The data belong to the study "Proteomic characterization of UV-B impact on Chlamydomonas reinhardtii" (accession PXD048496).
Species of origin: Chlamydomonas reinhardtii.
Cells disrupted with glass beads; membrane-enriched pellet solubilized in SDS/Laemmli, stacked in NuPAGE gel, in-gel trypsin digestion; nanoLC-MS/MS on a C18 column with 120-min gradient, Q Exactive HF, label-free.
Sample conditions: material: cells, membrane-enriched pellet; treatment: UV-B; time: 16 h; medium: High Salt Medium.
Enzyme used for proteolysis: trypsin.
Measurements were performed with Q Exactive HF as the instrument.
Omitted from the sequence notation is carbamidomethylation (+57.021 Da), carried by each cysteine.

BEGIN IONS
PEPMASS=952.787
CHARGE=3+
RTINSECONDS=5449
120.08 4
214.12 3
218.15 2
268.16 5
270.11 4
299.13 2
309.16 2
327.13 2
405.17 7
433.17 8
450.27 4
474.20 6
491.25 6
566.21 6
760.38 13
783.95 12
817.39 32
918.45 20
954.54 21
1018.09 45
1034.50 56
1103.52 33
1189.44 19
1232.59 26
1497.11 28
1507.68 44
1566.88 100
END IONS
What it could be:
  [+27.9949]-SGPYGQIFRPDNFVFGQTGAGNNWAK (40%)
What each peak is:
| m/z | ion |
|---|---|
| 218.15 | y2 |
| 760.38 | y7 |
| 817.39 | y8 |
| 918.45 | y9 |
| 1103.52 | y11 |
| 270.11 | b3 |
| 433.17 | b4 |
| 1034.50 | b9 |
| 1507.68 | b13 |
| 1232.59 | y12-H2O |
| 405.17 | a4 |
| 327.13 | int. PDN |
| 474.20 | int. PDNF |
| 120.08 | Imm-F |